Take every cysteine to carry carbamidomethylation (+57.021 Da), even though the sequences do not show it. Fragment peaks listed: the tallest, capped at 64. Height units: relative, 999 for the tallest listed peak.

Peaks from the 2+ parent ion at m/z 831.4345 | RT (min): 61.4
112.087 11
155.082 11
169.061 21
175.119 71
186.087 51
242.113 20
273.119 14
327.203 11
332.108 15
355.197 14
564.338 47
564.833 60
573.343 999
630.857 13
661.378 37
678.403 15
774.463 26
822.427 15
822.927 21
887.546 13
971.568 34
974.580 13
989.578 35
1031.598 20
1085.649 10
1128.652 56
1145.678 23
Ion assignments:
| m/z | ion |
|---|---|
| 175.119 | y1 |
| 678.403 | y5 |
| 1145.678 | y10 |
| 573.343 | y10++ |
| 630.857 | y11++ |
| 186.087 | b2 |
| 273.119 | b3 |
| 661.378 | y5-NH3 |
| 774.463 | y6-NH3 |
| 887.546 | y7-NH3 |
| 974.580 | y8-NH3 |
| 1031.598 | y9-NH3 |
| 1128.652 | y10-NH3 |
| 564.338 | y10-H2O++ |
| 564.833 | y10-NH3++ |
| 169.061 | b2-NH3 |
| 822.427 | parent-H2O++ |
| 822.927 | parent-NH3++ |
| 155.082 | internal PG |
| 242.113 | internal PGS |
| 332.108 | internal SED |
| 355.197 | internal PGSL |
| 112.087 | Imm-R-NH3 |
Peptide matches: {"GQSEDPGSLLSLFRR": "fairly high"}
Mass error: +0.7 ppm
Bond coverage: 6 of 14
Precursor neutral mass: 1660.854 Da
Order taken from the database: G1-Q2, P6-L10, S11-R14

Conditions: Species of origin: Homo sapiens. Protease used: trypsin. Note that fragmentation was by HCD.